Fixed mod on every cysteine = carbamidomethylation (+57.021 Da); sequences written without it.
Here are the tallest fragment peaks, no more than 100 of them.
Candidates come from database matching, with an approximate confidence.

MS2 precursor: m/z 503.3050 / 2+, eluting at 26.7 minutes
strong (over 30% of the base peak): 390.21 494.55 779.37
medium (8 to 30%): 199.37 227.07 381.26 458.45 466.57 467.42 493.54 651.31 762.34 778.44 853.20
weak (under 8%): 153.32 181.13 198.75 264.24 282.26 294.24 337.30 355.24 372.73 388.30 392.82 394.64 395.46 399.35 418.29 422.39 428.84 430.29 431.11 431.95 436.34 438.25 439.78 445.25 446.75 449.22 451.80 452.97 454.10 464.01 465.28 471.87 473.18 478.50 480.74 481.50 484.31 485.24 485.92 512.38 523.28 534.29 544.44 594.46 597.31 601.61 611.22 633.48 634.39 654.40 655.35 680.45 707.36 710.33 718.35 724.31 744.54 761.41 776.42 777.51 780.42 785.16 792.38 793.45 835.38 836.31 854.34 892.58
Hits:
* LIQQQLEK[Label:13C(6)], probability 99%
Mods: a heavy SILAC label on K8
Chemical formula: C38[13C]6H78N12O14
Mass error: -0.7 ppm
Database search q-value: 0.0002
Taxon: Mus musculus
Measured neutral mass: 1004.595 Da
Stretches of unproven order: none
Identified fragments:
- 227.07: b2
- 264.24: y2-18
- 282.26: y2
- 355.24: b3
- 381.26: y6-18^2+
- 390.21: y6^2+
- 446.75: y7^2+
- 494.55: precursor-18^2+
- 523.28: y4
- 611.22: b5
- 634.39: y5-17
- 651.31: y5
- 707.36: b6-17
- 724.31: b6
- 761.41: y6-18
- 762.34: y6-17
- 779.37: y6
- 780.42: y6 isotope
- 835.38: b7-18
- 853.20: b7
- 854.34: b7 isotope

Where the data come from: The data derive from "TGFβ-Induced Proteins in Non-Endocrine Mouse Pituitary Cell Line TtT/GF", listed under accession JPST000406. The sample is from Mus musculus. The sample: strain: TtT/GF; material: cultured cells; silac mix: vehicle (light) and SB431542 TGFβ receptor I inhibitor (heavy); fraction: fraction 11. The proteins underwent trypsin digestion. Instrument of acquisition: LTQ Orbitrap. Expect fragment mass errors of up to 0.5 m/z.